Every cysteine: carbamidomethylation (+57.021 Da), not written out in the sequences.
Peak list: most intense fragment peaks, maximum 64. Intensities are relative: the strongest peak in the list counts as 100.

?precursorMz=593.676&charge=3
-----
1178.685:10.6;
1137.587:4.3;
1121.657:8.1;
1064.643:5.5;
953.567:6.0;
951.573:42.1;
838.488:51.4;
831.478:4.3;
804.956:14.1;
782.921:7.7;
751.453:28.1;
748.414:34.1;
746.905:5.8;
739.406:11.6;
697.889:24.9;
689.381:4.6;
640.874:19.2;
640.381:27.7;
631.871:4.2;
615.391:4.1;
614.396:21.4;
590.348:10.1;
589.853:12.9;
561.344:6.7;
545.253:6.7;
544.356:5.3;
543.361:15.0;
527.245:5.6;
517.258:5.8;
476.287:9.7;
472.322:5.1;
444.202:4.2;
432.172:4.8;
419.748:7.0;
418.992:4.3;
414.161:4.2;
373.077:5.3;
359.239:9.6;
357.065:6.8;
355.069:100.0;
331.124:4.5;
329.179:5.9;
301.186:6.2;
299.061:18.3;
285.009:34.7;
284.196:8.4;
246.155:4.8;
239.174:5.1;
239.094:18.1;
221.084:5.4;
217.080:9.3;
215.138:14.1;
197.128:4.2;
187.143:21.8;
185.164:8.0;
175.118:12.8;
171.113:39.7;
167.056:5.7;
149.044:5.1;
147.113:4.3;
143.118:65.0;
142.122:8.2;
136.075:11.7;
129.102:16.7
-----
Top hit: AVITDTGGILSHAAIIAR
Est. probability: 0.99
Molecular formula: C78H135N23O24
Calculated monoisotopic mass: 1778.0050 Da
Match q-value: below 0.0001
From protein: Phosphotransferase (BATR1942_15470, A0ABN3ZG24)
Residues: 779-796
Measured neutral mass: 1778.006 Da
Order not shown by the fragments: A1-V2
Interpreted peaks: 175.118: y1, 246.155: y2, 359.239: y3, 472.322: y4, 543.361: y5, 614.396: y6, 751.453: y7, 838.488: y8, 419.748: y8++, 951.573: y9, 476.287: y9++, 1064.643: y10, 561.344: y11++, 1178.685: y12, 589.853: y12++, 640.381: y13++, 697.889: y14++, 748.414: y15++, 804.956: y16++, 171.113: b2, 284.196: b3, 631.871: y13-NH3++, 689.381: y14-NH3++, 739.406: y15-H2O++, 143.118: a2, 187.143: int. IT-CO, 197.128: int. IT-H2O, 215.138: int. IT, 217.080: int. TD, 329.179: int. TGGI, 331.124: int. DTGG

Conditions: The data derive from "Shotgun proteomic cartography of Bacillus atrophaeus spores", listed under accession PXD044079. Sample organism: Bacillus atrophaeus ATCC 9372. Recorded for this sample: strain: ATCC 9372; material: spores; extract: SDS-PAGE single band, trypsin digest. enzyme=trypsin. Run on Q Exactive HF.